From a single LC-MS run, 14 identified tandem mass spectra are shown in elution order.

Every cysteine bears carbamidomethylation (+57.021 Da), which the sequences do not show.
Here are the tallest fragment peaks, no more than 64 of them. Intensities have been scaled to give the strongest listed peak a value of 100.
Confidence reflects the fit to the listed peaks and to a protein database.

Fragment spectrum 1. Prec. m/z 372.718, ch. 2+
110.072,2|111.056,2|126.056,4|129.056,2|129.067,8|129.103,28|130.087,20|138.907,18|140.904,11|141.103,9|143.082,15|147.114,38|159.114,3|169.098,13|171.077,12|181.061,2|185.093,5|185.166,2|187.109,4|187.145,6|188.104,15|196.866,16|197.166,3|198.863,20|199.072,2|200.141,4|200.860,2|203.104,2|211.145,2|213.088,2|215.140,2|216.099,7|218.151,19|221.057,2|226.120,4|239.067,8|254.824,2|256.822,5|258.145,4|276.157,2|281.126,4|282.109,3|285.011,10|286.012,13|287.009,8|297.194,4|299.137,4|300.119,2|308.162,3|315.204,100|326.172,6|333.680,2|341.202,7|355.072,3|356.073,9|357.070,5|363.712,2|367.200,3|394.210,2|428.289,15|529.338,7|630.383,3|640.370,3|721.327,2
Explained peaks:
147.114,y1+ +K
218.151,y2+ +A
315.204,y3+ +P
428.289,y4+ +I
529.338,y5+ +T
630.383,y6+ +T
216.099,b2+ +NT
129.103,y1-H2O+
130.087,y1-NH3+
200.141,y2-H2O+
297.194,y3-H2O+
199.072,b2-NH3+
299.137,b3-H2O+
300.119,b3-NH3+
188.104,a2+
363.712,prec-H2O++
141.103,int. PA-CO
169.098,int. PA
185.093,int. TT-H2O
187.145,int. TI-CO
203.104,int. TT
211.145,int. IP
215.140,int. TI
Hits:
1. NTTIPAK - very strong, 99%
Modifications: none
Formula: C32H57N9O11
Share of listed intensity explained: 56%
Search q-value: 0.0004
From protein: Heat shock protein SSC1, mitochondrial (SSC1, P83784)

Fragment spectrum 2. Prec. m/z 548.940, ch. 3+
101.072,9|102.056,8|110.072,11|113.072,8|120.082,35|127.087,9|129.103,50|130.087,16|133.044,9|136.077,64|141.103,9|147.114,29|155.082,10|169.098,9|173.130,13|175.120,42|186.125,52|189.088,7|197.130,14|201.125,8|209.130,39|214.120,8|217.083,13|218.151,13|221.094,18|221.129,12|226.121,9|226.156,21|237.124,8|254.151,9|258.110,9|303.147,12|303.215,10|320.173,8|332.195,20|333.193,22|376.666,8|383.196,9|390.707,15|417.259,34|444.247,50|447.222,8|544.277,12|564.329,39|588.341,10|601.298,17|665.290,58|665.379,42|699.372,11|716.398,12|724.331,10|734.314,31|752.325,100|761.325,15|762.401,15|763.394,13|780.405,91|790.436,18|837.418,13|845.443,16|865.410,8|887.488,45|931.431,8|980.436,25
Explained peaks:
175.120,y1+ +R
303.215,y2+ +K
417.259,y3+ +N
564.329,y4+ +F
665.379,y5+ +T
333.193,y5++
780.405,y6+ +D
390.707,y6++
320.173,b2+ +YR
665.290,b5+ +ETD
752.325,b6+ +S
376.666,b6++
865.410,b7+ +I
980.436,b8+ +D
303.147,b2-NH3+
734.314,b6-H2O+
724.331,a6+
837.418,a7+
173.130,int. SI-CO
189.088,int. TD-CO
201.125,int. SI
217.083,int. TD
102.056,E immonium
120.082,F immonium
136.077,Y immonium
Hits:
1. YRETDSIDTFNKR - very strong, 99%
Modifications: none
Formula: C70H109N21O25
Share of listed intensity explained: 52%
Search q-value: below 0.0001
From protein: Acyl-coenzyme A oxidase (POX1-3, Q5AJD9)

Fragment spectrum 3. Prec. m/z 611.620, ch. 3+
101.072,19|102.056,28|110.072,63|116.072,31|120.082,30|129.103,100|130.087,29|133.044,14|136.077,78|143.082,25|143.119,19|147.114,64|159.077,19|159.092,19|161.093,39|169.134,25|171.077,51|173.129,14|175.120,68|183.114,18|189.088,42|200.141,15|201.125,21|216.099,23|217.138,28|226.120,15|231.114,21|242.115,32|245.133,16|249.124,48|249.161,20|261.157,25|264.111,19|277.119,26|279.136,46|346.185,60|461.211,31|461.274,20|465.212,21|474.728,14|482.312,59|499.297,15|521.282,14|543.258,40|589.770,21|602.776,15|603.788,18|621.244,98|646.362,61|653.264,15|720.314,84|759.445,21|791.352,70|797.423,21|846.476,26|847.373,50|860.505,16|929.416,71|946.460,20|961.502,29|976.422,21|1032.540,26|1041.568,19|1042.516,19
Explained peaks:
175.120,y1+ +R
346.185,y3+ +GN
461.211,y4+ +D
621.244,y5+ +C
720.314,y6+ +V
791.352,y7+ +A
929.416,b8+
465.212,b8++
249.161,a2+
101.072,Q immonium
102.056,E immonium
110.072,H immonium
133.044,C(cam) immonium
136.077,Y immonium
Hits:
1. YLSHEQGNIAVCDGNR - strong, 90%
Modifications: only the fixed ones
Formula: C75H117N25O27S
Share of listed intensity explained: 34%
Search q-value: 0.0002
From protein: Zinc finger CHCC-type domain-containing protein (CAALFM_C208650WA, Q59Y38)

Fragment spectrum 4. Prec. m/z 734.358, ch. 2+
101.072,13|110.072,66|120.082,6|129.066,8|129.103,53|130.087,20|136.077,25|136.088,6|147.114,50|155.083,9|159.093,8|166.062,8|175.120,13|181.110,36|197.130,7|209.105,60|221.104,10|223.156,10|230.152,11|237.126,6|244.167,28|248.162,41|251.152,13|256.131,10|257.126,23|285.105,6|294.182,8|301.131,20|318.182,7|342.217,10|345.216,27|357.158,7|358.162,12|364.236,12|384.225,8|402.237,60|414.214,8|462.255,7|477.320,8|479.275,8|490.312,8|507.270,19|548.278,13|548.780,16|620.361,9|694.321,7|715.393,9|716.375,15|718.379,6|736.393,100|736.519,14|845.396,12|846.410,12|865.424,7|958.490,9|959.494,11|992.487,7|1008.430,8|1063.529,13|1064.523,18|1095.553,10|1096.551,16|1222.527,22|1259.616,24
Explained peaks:
147.114,y1+ +K
318.182,y3+ +GN
1259.616,y11+
209.105,b2+ +HA
129.103,y1-H2O+
130.087,y1-NH3+
181.110,a2+
101.072,Q immonium
110.072,H immonium
Hits:
1. HAPTDLNQLCGNK - strong, 90%
Modifications: only the fixed ones
Formula: C60H98N20O21S
Share of listed intensity explained: 29%
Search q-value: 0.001
From protein: Replication factor C subunit 1 (RFC1, A0A1D8PHI0)
Another precursor seems to contribute: GAAGIHIEDQAPGTK (2+, m/z 732.88): b2+ 129.066, y2+ 248.162, b4+ 257.126, y4+ 402.237, b6+ 507.270, y8+ 845.396, y9+ 958.490

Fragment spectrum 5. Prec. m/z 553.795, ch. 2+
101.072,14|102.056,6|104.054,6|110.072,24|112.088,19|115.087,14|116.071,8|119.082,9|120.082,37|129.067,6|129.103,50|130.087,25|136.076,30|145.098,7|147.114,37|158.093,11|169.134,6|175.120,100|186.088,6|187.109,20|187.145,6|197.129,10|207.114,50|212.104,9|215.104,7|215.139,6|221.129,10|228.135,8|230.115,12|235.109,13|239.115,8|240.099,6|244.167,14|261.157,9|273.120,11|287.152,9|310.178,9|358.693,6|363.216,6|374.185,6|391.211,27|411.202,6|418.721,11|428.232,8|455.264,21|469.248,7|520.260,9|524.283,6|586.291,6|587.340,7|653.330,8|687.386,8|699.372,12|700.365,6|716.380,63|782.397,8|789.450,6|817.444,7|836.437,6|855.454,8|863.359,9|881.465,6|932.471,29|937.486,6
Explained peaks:
175.120,y1+ +R
520.260,y4+ +MVD
716.380,y6+ +PV
358.693,y6++
235.109,b2+ +SF
391.211,b3+ +R
817.444,b7+
932.471,b8+ +D
158.093,y1-NH3+
273.120,y2-NH3+
855.454,y7-NH3+
428.232,y7-NH3++
374.185,b3-NH3+
700.365,b6-H2O+
207.114,a2+
363.216,a3+
789.450,a7+
169.134,int. PV-CO
187.109,int. VD-CO
197.129,int. PV
215.104,int. VD
104.054,M immonium
112.088,R-NH3 immonium
120.082,F immonium
Hits:
1. SFRPVMVDR - very strong, 99%
Modifications: none
Formula: C48H79N15O13S
Share of listed intensity explained: 50%
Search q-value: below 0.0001
From protein: NADH dehydrogenase [ubiquinone] flavoprotein 1, mitochondrial (NDH51, Q59TD5)

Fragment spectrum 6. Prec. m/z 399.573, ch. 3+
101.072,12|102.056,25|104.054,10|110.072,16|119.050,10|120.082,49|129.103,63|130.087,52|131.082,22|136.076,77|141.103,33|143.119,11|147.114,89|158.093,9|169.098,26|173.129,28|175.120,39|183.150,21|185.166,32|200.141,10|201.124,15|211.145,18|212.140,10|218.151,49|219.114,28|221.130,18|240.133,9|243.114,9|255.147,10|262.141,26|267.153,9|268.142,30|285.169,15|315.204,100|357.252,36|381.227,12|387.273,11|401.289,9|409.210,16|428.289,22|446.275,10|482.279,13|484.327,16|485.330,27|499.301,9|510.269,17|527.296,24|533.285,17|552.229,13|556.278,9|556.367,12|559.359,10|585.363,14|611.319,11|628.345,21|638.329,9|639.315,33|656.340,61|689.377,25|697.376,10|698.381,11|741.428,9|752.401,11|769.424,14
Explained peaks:
147.114,y1+ +K
218.151,y2+ +A
315.204,y3+ +P
428.289,y4+ +L
285.169,b2+ +QR
527.296,b4+ +LE
656.340,b5+ +E
769.424,b6+ +I
129.103,y1-H2O+
130.087,y1-NH3+
200.141,y2-H2O+
201.124,y2-NH3+
268.142,b2-NH3+
381.227,b3-NH3+
510.269,b4-NH3+
255.147,b4-H2O++
638.329,b5-H2O+
639.315,b5-NH3+
752.401,b6-NH3+
101.072,a1+
499.301,a4+
628.345,a5+
741.428,a6+
102.056,E immonium
Hits:
1. QRLEEILPAK - very strong, 99%
Modifications: none
Formula: C53H93N15O16
Share of listed intensity explained: 48%
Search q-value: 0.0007
From protein: Citrate synthase (CIT1, A0A1D8PSH3)

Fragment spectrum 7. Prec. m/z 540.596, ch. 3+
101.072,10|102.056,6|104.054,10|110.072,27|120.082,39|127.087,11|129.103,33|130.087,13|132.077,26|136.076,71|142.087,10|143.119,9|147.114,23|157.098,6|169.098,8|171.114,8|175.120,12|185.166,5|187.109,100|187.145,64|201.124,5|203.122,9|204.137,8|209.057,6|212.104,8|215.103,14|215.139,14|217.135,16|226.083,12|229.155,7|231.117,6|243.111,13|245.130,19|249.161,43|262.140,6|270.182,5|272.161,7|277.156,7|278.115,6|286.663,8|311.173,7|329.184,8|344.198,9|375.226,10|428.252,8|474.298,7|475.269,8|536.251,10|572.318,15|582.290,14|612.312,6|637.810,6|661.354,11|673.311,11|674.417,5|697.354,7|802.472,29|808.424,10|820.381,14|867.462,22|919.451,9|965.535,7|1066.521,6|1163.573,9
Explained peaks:
147.114,y1+ +K
204.137,y2+ +G
536.251,y5+ +CTA
673.311,y6+ +H
820.381,y7+ +F
919.451,y8+ +V
1066.521,y9+ +F
1163.573,y10+ +P
582.290,y10++
215.103,b2+ +DV
129.103,y1-H2O+
130.087,y1-NH3+
637.810,y11-NH3++
187.109,a2+
344.198,int. PFV
101.072,Q immonium
110.072,H immonium
120.082,F immonium
Hits:
1. DVNQPFVFHCTAGK - very strong, 99%
Modifications: only the fixed ones
Formula: C72H106N20O21S
Share of listed intensity explained: 37%
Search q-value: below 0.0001
From protein: Tyrosine specific protein phosphatases domain-containing protein (CAALFM_C500750CA, A0A1D8PN11)
Another precursor seems to contribute: LYGATVVLDK (2+, m/z 539.82): y2+ 262.140, b2+ 277.156, y3+ 375.226, y4+ 474.298, y8+ 802.472, y9+ 965.535

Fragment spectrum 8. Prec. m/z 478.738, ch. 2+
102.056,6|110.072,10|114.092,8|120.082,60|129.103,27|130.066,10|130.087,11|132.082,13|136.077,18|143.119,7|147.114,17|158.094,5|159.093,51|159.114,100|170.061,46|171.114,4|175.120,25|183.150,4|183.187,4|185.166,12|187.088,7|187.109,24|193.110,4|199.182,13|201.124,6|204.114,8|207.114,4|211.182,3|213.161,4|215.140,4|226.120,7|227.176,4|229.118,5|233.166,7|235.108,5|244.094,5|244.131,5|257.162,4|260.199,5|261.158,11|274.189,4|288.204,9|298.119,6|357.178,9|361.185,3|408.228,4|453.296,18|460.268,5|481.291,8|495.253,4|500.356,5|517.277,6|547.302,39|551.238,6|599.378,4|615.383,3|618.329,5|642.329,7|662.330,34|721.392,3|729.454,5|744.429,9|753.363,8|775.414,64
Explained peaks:
147.114,y1+ +K
261.158,y2+ +N
408.228,y3+ +F
642.329,y5+ +FS
129.103,y1-H2O+
130.087,y1-NH3+
244.131,y2-NH3+
753.363,y6-NH3+
298.119,b2-NH3+
120.082,F immonium
159.093,W immonium
Hits:
1. WQFSFNK - very strong, 99%
Modifications: none
Formula: C47H61N11O11
Share of listed intensity explained: 25%
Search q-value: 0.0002
From protein: Eukaryotic translation initiation factor 4E (TIF45, Q9P975)

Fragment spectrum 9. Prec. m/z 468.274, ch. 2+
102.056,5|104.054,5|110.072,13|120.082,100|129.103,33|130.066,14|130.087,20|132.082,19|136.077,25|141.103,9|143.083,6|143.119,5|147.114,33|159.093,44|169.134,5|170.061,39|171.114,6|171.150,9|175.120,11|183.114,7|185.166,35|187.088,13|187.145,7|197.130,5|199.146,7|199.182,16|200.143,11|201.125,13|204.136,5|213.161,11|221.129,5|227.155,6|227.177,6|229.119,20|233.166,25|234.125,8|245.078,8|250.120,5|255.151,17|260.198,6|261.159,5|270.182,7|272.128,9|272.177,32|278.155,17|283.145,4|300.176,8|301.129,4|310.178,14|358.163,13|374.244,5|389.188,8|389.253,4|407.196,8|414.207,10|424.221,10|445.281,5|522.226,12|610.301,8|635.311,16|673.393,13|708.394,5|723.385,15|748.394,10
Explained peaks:
147.114,y1+ +K
310.178,y2+ +Y
424.221,y3+ +N
610.301,y4+ +W
723.385,y5+ +L
213.161,b2+ +LV
129.103,y1-H2O+
130.087,y1-NH3+
407.196,y3-NH3+
185.166,a2+
136.077,Y immonium
159.093,W immonium
Hits:
1. LVLWNYK - very strong, 99%
Modifications: none
Formula: C47H70N10O10
Share of listed intensity explained: 29%
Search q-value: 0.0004
From protein: Uncharacterized protein (CAALFM_C105660CA, A0A1D8PDK7)

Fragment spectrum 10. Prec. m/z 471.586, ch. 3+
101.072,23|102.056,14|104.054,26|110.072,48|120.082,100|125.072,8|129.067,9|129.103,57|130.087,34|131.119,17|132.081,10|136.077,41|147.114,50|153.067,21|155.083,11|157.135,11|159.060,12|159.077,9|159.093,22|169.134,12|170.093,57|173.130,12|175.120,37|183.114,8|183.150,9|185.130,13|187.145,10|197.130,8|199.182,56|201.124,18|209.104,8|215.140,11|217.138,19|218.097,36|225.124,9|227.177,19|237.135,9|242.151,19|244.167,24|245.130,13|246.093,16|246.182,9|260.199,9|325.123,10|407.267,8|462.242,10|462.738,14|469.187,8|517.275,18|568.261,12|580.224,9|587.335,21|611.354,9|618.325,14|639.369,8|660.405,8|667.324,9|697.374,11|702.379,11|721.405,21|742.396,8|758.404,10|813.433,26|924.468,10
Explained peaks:
147.114,y1+ +K
246.182,y2+ +V
173.130,y3++ +V
611.354,y5+ +EH
742.396,y6+ +M
813.433,y7+ +A
246.093,b2+ +NM
129.103,y1-H2O+
130.087,y1-NH3+
924.468,y8-NH3+
462.242,y8-H2O++
462.738,y8-NH3++
218.097,a2+
469.187,int. AMEH
101.072,Q immonium
102.056,E immonium
104.054,M immonium
110.072,H immonium
Hits:
1. NMILQAMEHVVK - very strong, 99%
Modifications: none
Formula: C61H105N17O17S2
Share of listed intensity explained: 34%
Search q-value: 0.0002
From protein: Nuclear control of ATPase protein 2 (CAALFM_C303510CA, A0A1D8PJP3)

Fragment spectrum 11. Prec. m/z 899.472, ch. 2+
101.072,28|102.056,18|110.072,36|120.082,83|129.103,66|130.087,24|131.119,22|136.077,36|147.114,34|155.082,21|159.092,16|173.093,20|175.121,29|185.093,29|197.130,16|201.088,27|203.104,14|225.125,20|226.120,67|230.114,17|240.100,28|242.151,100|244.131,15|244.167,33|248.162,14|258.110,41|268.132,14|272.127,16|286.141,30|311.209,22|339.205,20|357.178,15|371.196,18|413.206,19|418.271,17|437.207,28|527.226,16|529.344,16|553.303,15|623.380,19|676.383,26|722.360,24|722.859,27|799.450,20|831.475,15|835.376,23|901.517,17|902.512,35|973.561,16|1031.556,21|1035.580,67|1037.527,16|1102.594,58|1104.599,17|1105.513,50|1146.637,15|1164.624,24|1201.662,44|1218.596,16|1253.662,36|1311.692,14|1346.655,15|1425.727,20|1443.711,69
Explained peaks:
175.121,y1+ +R
835.376,y6+
1105.513,y9+ +GNV
1218.596,y10+ +I
1346.655,y12+ +GA
1443.711,y13+ +P
722.360,y13++
242.151,b2+ +IQ
225.125,b2-NH3+
226.120,int. PGA
339.205,int. QLP
101.072,Q immonium
136.077,Y immonium
722.859,y13++ M+1
Hits:
1. IQLPGAIGNVGNYYYR - strong, 90%
Modifications: none
Formula: C83H124N22O23
Share of listed intensity explained: 29%
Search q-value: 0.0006
From protein: Protein-transporting protein (SEC63, A0A1D8PSM6)

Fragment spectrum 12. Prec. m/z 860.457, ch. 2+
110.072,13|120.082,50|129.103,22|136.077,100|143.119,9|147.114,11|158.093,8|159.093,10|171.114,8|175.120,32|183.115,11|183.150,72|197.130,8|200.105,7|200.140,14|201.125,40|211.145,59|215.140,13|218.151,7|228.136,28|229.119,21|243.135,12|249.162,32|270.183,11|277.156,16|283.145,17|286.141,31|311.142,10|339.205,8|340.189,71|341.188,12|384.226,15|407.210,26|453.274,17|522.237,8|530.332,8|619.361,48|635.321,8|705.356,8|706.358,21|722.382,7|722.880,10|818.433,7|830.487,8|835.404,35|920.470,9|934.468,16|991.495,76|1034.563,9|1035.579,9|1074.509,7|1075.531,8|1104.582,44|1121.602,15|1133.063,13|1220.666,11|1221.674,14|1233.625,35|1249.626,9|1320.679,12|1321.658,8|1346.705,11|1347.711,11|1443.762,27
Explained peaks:
175.120,y1+ +R
407.210,y3+ +TM
522.237,y4+ +D
635.321,y5+ +I
706.358,y6+ +A
835.404,y7+ +E
934.468,y8+ +V
991.495,y9+ +G
1104.582,y10+ +L
1233.625,y11+ +E
1346.705,y12+ +L
1443.762,y13+ +P
722.382,y13++
277.156,b2+ +YL
158.093,y1-NH3+
249.162,a2+
270.183,int. LGV
340.189,int. PLE
453.274,int. LPLE
136.077,Y immonium
722.880,y13++ M+1
1347.711,y12+ M+1
Hits:
1. YLPLELGVEAIDTMR - very strong, 99%
Modifications: none
Formula: C77H126N18O24S
Share of listed intensity explained: 47%
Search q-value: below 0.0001
From protein: D-lactate dehydrogenase (cytochrome) (DLD1, A0A1D8PGR9)
Another precursor seems to contribute: DLGIASELWDPSFIR (2+, m/z 859.95): b2+ 229.119, b3+ 286.141, y5+ 619.361, y7+ 920.470, y10+ 1249.626

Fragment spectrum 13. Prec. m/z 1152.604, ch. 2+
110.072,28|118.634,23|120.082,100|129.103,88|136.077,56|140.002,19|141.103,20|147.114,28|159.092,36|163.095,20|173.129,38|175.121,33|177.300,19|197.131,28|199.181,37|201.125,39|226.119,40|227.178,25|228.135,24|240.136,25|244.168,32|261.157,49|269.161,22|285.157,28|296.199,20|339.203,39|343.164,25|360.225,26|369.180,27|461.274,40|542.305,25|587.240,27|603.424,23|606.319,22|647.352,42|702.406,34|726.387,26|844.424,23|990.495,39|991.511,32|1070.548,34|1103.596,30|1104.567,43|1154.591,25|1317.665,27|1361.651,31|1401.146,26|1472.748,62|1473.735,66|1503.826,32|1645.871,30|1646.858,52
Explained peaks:
147.114,y1+ +K
261.157,y2+ +N
360.225,y3+ +V
461.274,y4+ +T
647.352,y5+ +W
990.495,y9+
1103.596,y10+ +L
285.157,b3+ +GNL
129.103,y1-H2O+
369.180,b4-NH3+
120.082,F immonium
159.092,W immonium
Hits:
1. GNLTGVFEGLNVLGNTAWTVNK - strong, 90%
Modifications: none
Formula: C103H162N28O32
Share of listed intensity explained: 30%
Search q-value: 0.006
From protein: DNA-directed RNA polymerase (RPO41, A0A1D8PCA4)

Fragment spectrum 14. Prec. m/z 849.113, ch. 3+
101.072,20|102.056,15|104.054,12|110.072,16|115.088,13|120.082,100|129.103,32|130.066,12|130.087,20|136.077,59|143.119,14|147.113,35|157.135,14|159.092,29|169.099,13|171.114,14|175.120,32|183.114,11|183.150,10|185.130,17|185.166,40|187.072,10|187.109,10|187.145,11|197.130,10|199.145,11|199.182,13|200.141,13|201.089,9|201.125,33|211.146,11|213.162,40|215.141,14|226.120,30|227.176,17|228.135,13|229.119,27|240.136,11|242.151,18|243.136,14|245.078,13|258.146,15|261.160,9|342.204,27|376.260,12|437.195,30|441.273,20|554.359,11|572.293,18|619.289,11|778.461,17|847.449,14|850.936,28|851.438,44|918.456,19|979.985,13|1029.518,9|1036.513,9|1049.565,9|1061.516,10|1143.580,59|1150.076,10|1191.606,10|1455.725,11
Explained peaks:
147.113,y1+ +K
619.289,y5+
918.456,y7+ +WL
1143.580,y9+ +PQ
572.293,y9++
213.162,b2+ +IV
342.204,b3+ +E
441.273,b4+ +V
554.359,b5+ +I
129.103,y1-H2O+
130.087,y1-NH3+
185.166,a2+
240.136,int. SGL-H2O
258.146,int. SGL
101.072,Q immonium
102.056,E immonium
120.082,F immonium
159.092,W immonium
Hits:
1. IVEVIFDESSGLLPQWLDELDK - strong, 90%
Modifications: none
Formula: C117H181N25O38
Share of listed intensity explained: 41%
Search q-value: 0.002
From protein: Aspartate transaminase (AAT1, A0A1D8PHC9)

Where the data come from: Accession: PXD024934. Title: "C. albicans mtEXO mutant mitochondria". The sample comes from Candida albicans. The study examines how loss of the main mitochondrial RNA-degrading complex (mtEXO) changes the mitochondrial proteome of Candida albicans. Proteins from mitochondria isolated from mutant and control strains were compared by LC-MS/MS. The sample: material: isolated mitochondria; extract: FASP trypsin digest. Protein cleavage by trypsin. Mass spectrometer: LTQ Orbitrap Elite. Fragmentation method: HCD.